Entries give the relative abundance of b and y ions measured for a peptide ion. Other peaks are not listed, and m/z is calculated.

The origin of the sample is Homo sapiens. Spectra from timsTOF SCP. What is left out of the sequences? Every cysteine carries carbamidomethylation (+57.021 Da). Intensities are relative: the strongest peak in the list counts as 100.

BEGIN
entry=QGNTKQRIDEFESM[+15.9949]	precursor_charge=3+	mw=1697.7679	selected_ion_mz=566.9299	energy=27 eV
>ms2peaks
253.085/57 [y2]
382.128/52 [y3]
401.178/50 [b4]
463.762/30 [b8++]
521.275/43 [b9++]
585.797/64 [b10++]
659.331/36 [b11++]
723.852/100 [b12++]
767.368/37 [b13++]
785.862/59 [y13++]
END

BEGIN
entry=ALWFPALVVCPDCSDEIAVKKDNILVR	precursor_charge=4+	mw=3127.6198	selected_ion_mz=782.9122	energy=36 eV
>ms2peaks
274.187/26 [y2]
371.208/53 [b3]
387.271/11 [y3]
429.264/39 [y7++]
493.311/52 [y8++]
500.355/54 [y4]
518.276/32 [b4]
542.846/39 [y9++]
578.364/51 [y10++]
614.398/32 [y5]
615.329/42 [b5]
634.906/46 [y11++]
686.366/57 [b6]
699.427/13 [y12++]
729.425/24 [y6]
756.941/45 [y13++]
799.450/24 [b7]
800.457/57 [y14++]
857.520/29 [y7]
880.472/49 [y15++]
898.519/25 [b8]
937.986/43 [y16++]
985.615/43 [y8]
986.512/100 [y17++]
1066.527/32 [y18++]
1084.684/11 [y9]
1116.062/27 [y19++]
1155.721/28 [y10]
1165.596/39 [y20++]
END

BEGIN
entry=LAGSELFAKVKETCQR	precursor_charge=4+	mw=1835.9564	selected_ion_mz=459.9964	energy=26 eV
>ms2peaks
303.178/39 [y2]
458.225/67 [b5]
460.735/64 [y7++]
463.208/52 [y3]
508.792/9 [b10++]
524.782/70 [y8++]
560.301/67 [y9++]
564.256/18 [y4]
633.835/68 [y10++]
690.377/48 [y11++]
693.298/78 [y5]
798.414/66 [y13++]
821.393/22 [y6]
826.925/100 [y14++]
920.462/30 [y7]
1048.557/56 [y8]
END

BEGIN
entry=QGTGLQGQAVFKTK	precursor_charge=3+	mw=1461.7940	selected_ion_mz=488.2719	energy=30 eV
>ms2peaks
248.160/34 [y2]
287.135/19 [b3]
344.156/36 [b4]
347.218/44 [y6++]
376.255/100 [y3]
411.248/39 [y7++]
457.241/34 [b5]
523.324/74 [y4]
560.330/14 [y10++]
622.392/31 [y5]
639.364/36 [y12++]
642.321/34 [b7]
693.429/29 [y6]
821.488/23 [y7]
878.509/29 [y8]
END

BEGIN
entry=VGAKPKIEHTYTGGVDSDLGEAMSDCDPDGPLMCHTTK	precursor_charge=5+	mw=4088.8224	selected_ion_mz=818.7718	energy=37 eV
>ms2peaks
248.160/39 [y2]
349.208/50 [y3]
356.229/100 [b4]
412.255/37 [b8++]
486.267/51 [y4]
612.840/49 [b11++]
628.792/66 [y11++]
646.298/54 [y5]
663.364/44 [b12++]
720.386/62 [b14++]
766.321/38 [y13++]
777.338/42 [y6]
823.834/43 [y14++]
827.433/40 [b16++]
867.350/44 [y15++]
870.949/50 [b17++]
890.422/24 [y7]
928.463/9 [b18++]
932.870/53 [y16++]
960.562/7 [b9]
968.389/67 [y17++]
985.005/35 [b19++]
1013.516/24 [b20++]
1044.496/26 [y9]
1061.421/42 [y19++]
1224.674/24 [b11]
1256.576/30 [y11]
END

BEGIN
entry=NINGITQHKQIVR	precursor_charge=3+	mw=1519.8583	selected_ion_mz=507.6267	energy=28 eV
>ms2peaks
228.134/21 [b2]
274.187/36 [y2]
342.177/28 [b3]
387.271/25 [y3]
390.746/38 [y6++]
399.199/35 [b4]
454.775/26 [y7++]
505.299/68 [y8++]
515.330/74 [y4]
561.841/65 [y9++]
590.352/52 [y10++]
613.330/43 [b6]
624.346/17 [b11++]
643.425/34 [y5]
647.373/100 [y11++]
703.915/52 [y12++]
741.389/46 [b7]
780.484/22 [y6]
908.542/47 [y7]
1009.590/33 [y8]
END

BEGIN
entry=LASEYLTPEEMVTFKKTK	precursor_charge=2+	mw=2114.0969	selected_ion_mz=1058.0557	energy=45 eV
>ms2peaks
272.160/47 [b3]
376.255/78 [y3]
401.203/100 [b4]
564.266/65 [b5]
651.419/22 [y5]
677.350/60 [b6]
778.398/48 [b7]
1337.713/22 [y11]
END

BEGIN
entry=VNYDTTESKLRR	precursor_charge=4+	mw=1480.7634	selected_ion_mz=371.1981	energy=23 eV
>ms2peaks
286.703/100 [y4++]
330.219/71 [y5++]
377.182/54 [b3]
394.741/75 [y6++]
444.304/11 [y3]
445.264/94 [y7++]
492.209/87 [b4]
495.788/66 [y8++]
553.302/85 [y9++]
572.399/40 [y4]
659.431/38 [y5]
788.474/54 [y6]
889.521/21 [y7]
END

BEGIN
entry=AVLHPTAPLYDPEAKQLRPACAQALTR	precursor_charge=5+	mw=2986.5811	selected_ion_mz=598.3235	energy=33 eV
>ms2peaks
276.167/7 [y2]
345.700/49 [b7++]
389.251/65 [y3]
421.256/71 [b4]
460.288/100 [y4]
494.256/27 [y9++]
518.309/37 [b5]
532.300/38 [b10++]
572.306/44 [y10++]
588.346/50 [y5]
589.814/72 [b11++]
619.356/83 [b6]
628.848/26 [y11++]
638.340/37 [b12++]
659.383/62 [y6]
690.393/55 [b7]
692.878/29 [y12++]
756.925/49 [y13++]
787.446/44 [b8]
792.444/67 [y14++]
856.965/43 [y15++]
890.451/19 [y8]
900.530/35 [b9]
905.491/65 [y16++]
963.005/46 [y17++]
987.504/38 [y9]
1063.594/30 [b10]
1143.605/31 [y10]
1178.620/27 [b11]
END

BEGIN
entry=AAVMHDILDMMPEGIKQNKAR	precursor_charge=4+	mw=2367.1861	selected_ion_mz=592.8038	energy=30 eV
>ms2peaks
246.156/38 [y2]
308.680/44 [y5++]
313.142/26 [b6++]
457.780/54 [y8++]
483.739/41 [b9++]
488.294/4 [y4]
510.249/24 [b5]
522.301/48 [y9++]
570.828/100 [y10++]
616.353/20 [y5]
625.276/57 [b6]
636.348/47 [y11++]
701.868/34 [y12++]
738.360/37 [b7]
744.448/33 [y6]
759.382/6 [y13++]
851.444/25 [b8]
857.532/15 [y7]
914.553/34 [y8]
966.471/22 [b9]
1043.596/12 [y9]
1097.512/5 [b10]
1097.545/20 [b20++]
1140.648/20 [y10]
END